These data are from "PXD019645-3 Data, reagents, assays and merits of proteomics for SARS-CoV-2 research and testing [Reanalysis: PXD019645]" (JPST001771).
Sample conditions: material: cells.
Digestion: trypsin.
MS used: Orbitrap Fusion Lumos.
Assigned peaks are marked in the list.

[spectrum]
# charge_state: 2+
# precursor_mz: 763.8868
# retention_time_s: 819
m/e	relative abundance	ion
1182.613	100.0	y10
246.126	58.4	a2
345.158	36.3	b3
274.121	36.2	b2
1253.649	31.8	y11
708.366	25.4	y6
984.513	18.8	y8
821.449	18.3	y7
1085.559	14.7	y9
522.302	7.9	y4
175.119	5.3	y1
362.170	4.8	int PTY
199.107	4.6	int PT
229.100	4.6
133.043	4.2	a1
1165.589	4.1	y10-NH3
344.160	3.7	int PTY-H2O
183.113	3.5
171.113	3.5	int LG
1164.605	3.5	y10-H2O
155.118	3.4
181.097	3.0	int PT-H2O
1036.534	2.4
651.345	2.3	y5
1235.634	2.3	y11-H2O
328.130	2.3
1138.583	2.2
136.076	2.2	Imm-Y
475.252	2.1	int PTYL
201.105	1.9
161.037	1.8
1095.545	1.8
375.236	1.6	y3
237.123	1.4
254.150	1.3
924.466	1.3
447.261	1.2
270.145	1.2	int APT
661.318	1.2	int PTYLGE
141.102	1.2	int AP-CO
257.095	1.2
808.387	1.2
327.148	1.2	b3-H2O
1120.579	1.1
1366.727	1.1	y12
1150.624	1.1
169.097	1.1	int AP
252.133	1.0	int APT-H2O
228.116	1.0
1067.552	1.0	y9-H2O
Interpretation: C(+57.02)LAPTYLGEFSLR
Confidence in the match: 99%
PTMs: carbamidomethylation on C1 | Chemical formula: C69H107N17O20S | Calculated mass: 1525.7599 Da | Mass error: -0.6 ppm | Matched intensity: 92% | Bonds covered: 11 of 12 | Measured neutral mass: 1525.759 Da | Residues whose order the peaks leave open: S11-L12